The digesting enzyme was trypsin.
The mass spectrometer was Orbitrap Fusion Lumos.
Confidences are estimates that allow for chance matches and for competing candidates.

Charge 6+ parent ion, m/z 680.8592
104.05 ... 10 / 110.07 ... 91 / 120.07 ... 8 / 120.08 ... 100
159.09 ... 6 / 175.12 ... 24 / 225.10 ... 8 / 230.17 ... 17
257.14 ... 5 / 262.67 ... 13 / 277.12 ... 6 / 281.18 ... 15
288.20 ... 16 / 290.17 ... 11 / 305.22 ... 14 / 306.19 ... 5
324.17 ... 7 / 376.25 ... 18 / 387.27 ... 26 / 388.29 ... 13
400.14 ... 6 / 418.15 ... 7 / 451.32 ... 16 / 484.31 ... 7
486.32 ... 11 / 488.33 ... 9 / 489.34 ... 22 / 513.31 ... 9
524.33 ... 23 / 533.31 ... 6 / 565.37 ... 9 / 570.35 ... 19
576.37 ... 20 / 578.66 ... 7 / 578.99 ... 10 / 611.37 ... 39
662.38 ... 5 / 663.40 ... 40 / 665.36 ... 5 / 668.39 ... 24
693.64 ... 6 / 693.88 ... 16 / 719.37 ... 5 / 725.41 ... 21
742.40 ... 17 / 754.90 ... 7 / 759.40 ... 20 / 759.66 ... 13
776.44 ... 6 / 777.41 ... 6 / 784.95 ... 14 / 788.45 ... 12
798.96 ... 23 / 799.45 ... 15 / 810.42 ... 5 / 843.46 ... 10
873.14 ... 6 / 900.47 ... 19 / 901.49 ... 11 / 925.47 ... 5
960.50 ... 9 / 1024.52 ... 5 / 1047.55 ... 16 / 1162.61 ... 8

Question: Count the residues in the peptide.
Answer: 27 residues.

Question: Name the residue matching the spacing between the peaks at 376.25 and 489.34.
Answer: The match is leucine or isoleucine (L/I): gap 113.09, residue mass 113.08.

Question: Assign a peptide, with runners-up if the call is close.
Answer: (tmtpro)-AISPDK(tmtpro)DNFHFEVK(tmtpro)DDFDFGTMSHVIR
Confidence: secure, 99%

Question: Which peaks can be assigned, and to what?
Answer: y1 +R at 175.12 | y2 +I at 288.20 | y3 +V at 387.27 | y4 +H at 524.33 | y4^2 at 262.67 | y5 +S at 611.37 | y5^2 at 306.19 | y6 +M at 742.40 | y7 +T at 843.46 | y8 +G at 900.47 | y9 +F at 1047.55 | b1 +(tmtpro)-A at 376.25 | b2 +I at 489.34 | b3 +S at 576.37 | b5 +PD at 788.45 | b7^2 +K(tmtpro)D at 668.39 | b8^2 +N at 725.41 | b9^2 +F at 798.96 | b10^3 +H at 578.66 | SH internal at 225.10 | FE internal at 277.12 | SHV internal at 324.17 | K(tmtpro)DN internal at 662.38 | DK(tmtpro)DN internal at 777.41 | imm M at 104.05 | imm H at 110.07 | imm F at 120.08 | tag ion at 305.22 | b10^3 M+1 at 578.99

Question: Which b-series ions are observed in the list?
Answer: b1, b2, b3, b5, b7, b8, b9 and b10.